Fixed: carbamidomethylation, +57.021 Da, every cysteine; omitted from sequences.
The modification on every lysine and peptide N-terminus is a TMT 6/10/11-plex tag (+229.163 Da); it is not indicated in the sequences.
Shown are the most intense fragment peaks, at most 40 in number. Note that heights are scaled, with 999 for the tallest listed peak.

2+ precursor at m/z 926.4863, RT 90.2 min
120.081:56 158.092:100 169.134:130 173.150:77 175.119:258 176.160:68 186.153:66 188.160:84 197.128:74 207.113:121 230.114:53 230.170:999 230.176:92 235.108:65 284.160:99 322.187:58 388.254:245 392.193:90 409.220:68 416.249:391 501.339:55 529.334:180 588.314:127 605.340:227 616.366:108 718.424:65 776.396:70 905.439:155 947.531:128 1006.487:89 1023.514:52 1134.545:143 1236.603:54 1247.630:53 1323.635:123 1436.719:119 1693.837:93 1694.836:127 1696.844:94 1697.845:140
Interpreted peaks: 175.119 y1 +R, 322.187 y2 +F, 409.220 y3 +S, 605.340 y5 +PV, 718.424 y6 +L, 947.531 y8 +TQ, 1236.603 y10 +CE, 1323.635 y11 +S, 1436.719 y12 +L, 416.249 b1 +W, 529.334 b2 +L, 616.366 b3 +S, 776.396 b4 +C, 905.439 b5 +E, 1006.487 b6 +T, 1134.545 b7 +Q, 1247.630 b8 +L, 158.092 y1-NH3, 392.193 y3-NH3, 588.314 y5-NH3, 388.254 a1, 501.339 a2, 169.134 int PV-CO, 197.128 int PV, 207.113 int SF-CO, 230.114 int TQ, 235.108 int SF, 284.160 int PVS, 120.081 Imm-F, 230.170 whole tag
Call: WLSCETQLPVSFR
Posterior probability: 0.99
Molecular formula: C81[13C]4H131N20[15N]O23S
Calculated monoisotopic mass: 1850.9552 Da
Mass error: +1.5 ppm
Intensity explained: 83%
From protein: U5 small nuclear ribonucleoprotein 200 kDa helicase (Snrnp200, Q6P4T2)
Taxon: Mus musculus
Precursor neutral mass: 1850.958 Da
Stretches of unproven order: P9-V10

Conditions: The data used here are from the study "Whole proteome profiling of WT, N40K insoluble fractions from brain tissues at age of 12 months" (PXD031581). The specimen is from Mus musculus. The digest was prepared with trypsin. Note that the data were acquired on Q Exactive HF with HCD fragmentation.